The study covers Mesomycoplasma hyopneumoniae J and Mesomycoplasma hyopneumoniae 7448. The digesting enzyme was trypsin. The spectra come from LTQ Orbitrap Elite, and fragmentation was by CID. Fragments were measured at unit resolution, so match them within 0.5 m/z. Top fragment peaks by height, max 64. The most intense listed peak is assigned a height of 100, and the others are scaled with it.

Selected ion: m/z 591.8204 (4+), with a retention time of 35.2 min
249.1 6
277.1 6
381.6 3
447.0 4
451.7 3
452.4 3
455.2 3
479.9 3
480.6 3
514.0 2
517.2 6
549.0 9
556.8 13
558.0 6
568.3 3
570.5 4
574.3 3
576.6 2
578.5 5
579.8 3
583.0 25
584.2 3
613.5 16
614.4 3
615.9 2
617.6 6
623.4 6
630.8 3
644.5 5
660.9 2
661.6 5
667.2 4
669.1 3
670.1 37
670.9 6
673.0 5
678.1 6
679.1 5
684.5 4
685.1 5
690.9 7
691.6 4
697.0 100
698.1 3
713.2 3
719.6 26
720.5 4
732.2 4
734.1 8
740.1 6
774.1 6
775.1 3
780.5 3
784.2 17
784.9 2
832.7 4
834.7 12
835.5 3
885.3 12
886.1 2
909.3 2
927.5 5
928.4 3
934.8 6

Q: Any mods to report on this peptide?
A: None to report.

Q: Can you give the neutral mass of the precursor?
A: First m/z − 1.00728, then × 4: 2363.252 Da.

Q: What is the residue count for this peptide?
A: 21 amino acid residues.

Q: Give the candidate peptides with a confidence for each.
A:
- FEGYVTTEVLEGHLKNSKLIS [99%]

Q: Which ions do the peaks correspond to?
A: 277.1 b(2) | 549.0 y(10)++ | 556.8 y(15)+++ | 613.5 y(11)++ | 670.1 y(12)++ | 697.0 y(19)+++ | 719.6 y(13)++ | 784.2 y(14)++ | 834.7 y(15)++ | 885.3 y(16)++ | 927.5 b(8) | 928.4 b(8) isotope

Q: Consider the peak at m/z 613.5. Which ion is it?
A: The ion observed at m/z 613.5 is y(11)++. It represents the last 11 residues (EGHLKNSKLIS), charge 2+.

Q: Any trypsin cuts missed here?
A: Cleavage did not occur after K15 and K18; the total is 2.

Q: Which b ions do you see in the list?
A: b2 and b8.

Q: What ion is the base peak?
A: The peak at m/z 697.0 is assigned to y(19)+++, which represents the last 19 residues (GYVTTEVLEGHLKNSKLIS), charge 3+.